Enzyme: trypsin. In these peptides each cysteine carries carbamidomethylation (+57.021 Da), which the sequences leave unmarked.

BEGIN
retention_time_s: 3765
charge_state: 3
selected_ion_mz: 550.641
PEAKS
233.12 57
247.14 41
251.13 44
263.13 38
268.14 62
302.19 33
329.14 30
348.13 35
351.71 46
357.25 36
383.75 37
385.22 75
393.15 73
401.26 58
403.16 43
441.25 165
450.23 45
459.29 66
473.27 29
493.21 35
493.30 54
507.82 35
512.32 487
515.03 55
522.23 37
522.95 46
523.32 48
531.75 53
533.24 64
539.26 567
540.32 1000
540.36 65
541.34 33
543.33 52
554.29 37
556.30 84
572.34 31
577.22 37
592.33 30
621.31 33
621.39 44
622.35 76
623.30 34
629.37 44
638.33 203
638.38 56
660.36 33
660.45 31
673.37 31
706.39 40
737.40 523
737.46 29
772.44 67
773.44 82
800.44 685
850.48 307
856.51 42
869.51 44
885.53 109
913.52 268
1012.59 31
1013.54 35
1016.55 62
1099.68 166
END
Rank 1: RQVGVPYIVVFMNK
Est. probability: 99%
Elemental formula: C77H124N20O18S
Calculated monoisotopic mass: 1648.9123 Da
Cleavage: one end was not made by the enzyme
Identified fragments:
540.32	b5
800.44	b7
539.26	y4
737.40	y6
512.32	a5
850.48	y7
913.52	b8
638.33	y5
441.25	b4
885.53	a8
393.15	int. FMN
772.44	a7
459.29	int. IVVF
268.14	b2-NH3
247.14	int. VF
522.23	y4-NH3
1013.54	y8
572.34	int. PYIVV
1012.59	b9
473.27	int. VPYI